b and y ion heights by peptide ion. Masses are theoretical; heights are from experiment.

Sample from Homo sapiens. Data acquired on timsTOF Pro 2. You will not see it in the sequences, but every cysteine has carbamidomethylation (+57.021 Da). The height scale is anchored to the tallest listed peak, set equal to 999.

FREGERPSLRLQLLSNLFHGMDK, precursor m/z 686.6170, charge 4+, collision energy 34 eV
262.140	790	y_2
388.196	670	b_6++
393.180	658	y_3
433.219	479	b_3
450.202	317	y_4
587.261	778	y_5
614.831	622	b_10++
619.283	341	b_5
671.373	801	b_11++
734.329	323	y_6
775.385	227	b_6
961.456	144	y_8
985.038	825	y_17++
1048.488	568	y_9
1072.553	479	b_9
1079.100	999	b_18++

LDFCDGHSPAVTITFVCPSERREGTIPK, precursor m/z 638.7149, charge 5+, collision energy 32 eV
229.118	528	b_2
244.166	206	y_2
357.250	211	y_3
423.166	311	b_7++
466.682	276	b_8++
515.208	247	b_9++
543.307	111	y_9++
550.727	340	b_10++
600.261	258	b_11++
635.349	540	y_11++
650.785	80	b_12++
651.244	173	b_5
715.364	368	y_12++
764.899	291	y_13++
800.462	175	y_7
838.433	525	y_14++
845.325	131	b_7
888.957	999	y_15++
932.357	221	b_8
945.499	474	y_16++
996.023	425	y_17++
1081.075	185	y_19++
1100.447	216	b_10
1129.602	505	y_20++
1173.118	240	y_21++
1199.515	152	b_11
1300.563	185	b_12

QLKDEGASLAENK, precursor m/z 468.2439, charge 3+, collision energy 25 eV
261.156	508	y_2
390.198	756	y_3
461.235	999	y_4
574.320	486	y_5
581.291	572	y_11++
614.314	330	b_5
637.833	567	y_12++
661.352	589	y_6
671.336	572	b_6
732.389	362	y_7
742.373	508	b_7
789.410	270	y_8
829.405	470	b_8
918.453	729	y_9
942.489	335	b_9
1033.480	416	y_10

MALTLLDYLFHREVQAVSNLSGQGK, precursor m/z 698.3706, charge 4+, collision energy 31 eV
417.217	442	b_4
476.246	903	y_5
703.373	682	y_7
736.894	932	y_14++
737.897	797	b_12++
758.412	682	b_7
790.405	538	y_8
878.958	768	y_16++
960.511	999	y_10
1001.035	605	b_17++
1074.545	960	y_19++
1088.569	500	y_11
1101.572	884	b_19++
1131.087	490	y_20++
1158.115	932	b_20++
1187.629	577	y_21++
1187.638	663	y_12
1472.782	106	y_14

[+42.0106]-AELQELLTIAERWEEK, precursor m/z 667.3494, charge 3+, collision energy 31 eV
243.098	528	b_2
356.182	320	b_3
484.240	245	b_4
581.299	590	y_9++
726.367	262	b_6
758.904	999	y_12++
822.933	979	y_13++
879.475	433	y_14++
943.997	566	y_15++
947.458	399	y_7

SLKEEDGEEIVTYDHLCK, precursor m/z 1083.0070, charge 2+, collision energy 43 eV
557.286	999	y_4
672.313	565	y_5
702.330	126	b_6
1035.493	337	y_8
1130.521	57	b_10
1463.683	51	y_12